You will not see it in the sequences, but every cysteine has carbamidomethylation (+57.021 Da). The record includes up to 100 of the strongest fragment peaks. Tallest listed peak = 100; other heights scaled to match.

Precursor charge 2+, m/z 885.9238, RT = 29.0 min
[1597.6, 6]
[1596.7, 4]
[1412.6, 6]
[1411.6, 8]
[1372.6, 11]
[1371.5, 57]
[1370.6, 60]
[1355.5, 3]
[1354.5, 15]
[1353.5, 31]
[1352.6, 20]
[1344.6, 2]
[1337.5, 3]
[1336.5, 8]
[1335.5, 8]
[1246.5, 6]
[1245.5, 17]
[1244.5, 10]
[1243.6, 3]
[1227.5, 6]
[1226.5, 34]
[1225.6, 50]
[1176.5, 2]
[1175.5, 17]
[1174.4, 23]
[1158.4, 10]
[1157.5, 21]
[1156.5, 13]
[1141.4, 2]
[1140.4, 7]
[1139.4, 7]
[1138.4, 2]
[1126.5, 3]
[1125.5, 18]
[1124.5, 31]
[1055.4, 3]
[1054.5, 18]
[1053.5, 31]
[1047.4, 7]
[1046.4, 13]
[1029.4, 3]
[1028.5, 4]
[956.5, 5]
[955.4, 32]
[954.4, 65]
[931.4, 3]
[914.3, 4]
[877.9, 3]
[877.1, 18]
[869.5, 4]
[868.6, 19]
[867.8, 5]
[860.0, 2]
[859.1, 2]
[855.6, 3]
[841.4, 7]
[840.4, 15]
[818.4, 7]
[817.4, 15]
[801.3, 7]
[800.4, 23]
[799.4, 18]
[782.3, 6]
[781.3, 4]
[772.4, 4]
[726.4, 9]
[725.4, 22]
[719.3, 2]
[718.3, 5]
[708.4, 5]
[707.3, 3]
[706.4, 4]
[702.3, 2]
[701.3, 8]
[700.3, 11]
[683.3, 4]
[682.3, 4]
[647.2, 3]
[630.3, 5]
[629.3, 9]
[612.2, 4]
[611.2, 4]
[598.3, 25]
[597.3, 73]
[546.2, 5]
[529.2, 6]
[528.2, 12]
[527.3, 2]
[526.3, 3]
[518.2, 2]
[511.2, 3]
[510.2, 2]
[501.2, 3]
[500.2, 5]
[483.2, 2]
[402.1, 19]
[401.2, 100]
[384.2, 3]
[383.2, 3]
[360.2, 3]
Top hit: GSNTWTAVNDQPVPER, probability 99%
Modifications: none | Chemical formula: C75H115N23O27 | Error: -0.1 ppm | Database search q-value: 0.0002 | Neutral mass: 1769.833 Da | Order not fixed by the main ion series: G1-T4, P14-E15
Labelled peaks: 360.2 b4, 383.2 y3-H2O, 384.2 y3-NH3, 401.2 y3, 402.1 y3 iso1, 483.2 y4-NH3, 500.2 y4, 518.2 a5, 528.2 b5-H2O, 546.2 b5, 597.3 y5, 598.3 y5 iso1, 629.3 b6-H2O, 647.2 b6, 700.3 b7-H2O, 706.4 y12^2+, 708.4 y6-NH3, 718.3 b7, 719.3 b7 iso1, 725.4 y6, 726.4 y6 iso1, 799.4 b8-H2O, 800.4 b8-NH3, 801.3 b8-NH3 iso1, 817.4 b8, 818.4 b8 iso1, 840.4 y7, 841.4 y7 iso1, 877.1 parent-H2O^2+, 914.3 b9-NH3, 931.4 b9, 954.4 y8, 955.4 y8 iso1, 1028.5 b10-H2O, 1046.4 b10, 1047.4 b10 iso1, 1053.5 y9, 1054.5 y9 iso1, 1124.5 y10, 1125.5 y10 iso1, 1156.5 b11-H2O, 1157.5 b11-NH3, 1158.4 b11-NH3 iso1, 1174.4 b11, 1175.5 b11 iso1, 1225.6 y11, 1226.5 y11 iso1, 1243.6 a12, 1352.6 b13-H2O, 1353.5 b13-NH3, 1354.5 b13-NH3 iso1, 1370.6 b13, 1371.5 b13 iso1, 1411.6 y12, 1412.6 y12 iso1, 1596.7 b15

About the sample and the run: Sample details: run type: standard; material: synthetic tryptic peptide pool. The fragmentation method was CID, and the measurements were made on Orbitrap Fusion ETD. Expect fragment mass errors of up to 0.5 m/z. These are synthetic peptides, not a digest.